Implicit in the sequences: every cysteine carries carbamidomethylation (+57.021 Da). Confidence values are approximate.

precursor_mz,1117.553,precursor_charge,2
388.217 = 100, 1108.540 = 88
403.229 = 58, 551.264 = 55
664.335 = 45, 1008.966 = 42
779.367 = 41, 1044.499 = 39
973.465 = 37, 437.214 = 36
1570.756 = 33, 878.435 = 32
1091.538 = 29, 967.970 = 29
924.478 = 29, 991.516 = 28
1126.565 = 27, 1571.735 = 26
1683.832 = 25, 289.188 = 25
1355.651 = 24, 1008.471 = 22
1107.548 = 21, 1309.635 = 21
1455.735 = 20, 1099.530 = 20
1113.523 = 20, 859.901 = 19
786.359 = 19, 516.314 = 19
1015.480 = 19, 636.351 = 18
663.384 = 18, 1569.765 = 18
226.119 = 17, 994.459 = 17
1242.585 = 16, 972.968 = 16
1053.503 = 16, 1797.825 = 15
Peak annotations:
388.22: y4
924.48: y8
1126.57: y10 +TT
226.12: b2 +PQ
994.46: b8
1107.55: b9 +I
1309.64: b11 +TT
1015.48: b17++
1108.54: precursor-NH3++
Peptide: PQDKNTFYITTPIYYPSGK picked at isotope +1 (outside chance) or PQDKN[Deamidated]TFYITTPIYYPSGK (outside chance)
The 1 Da shift has two readings: isotope or deamidation.

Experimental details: The material is from Bacillus atrophaeus ATCC 9372. Sample conditions: strain: ATCC 9372; material: spores; extract: SDS-PAGE single band, trypsin digest. The sample was digested using trypsin. The instrument used was Q Exactive HF.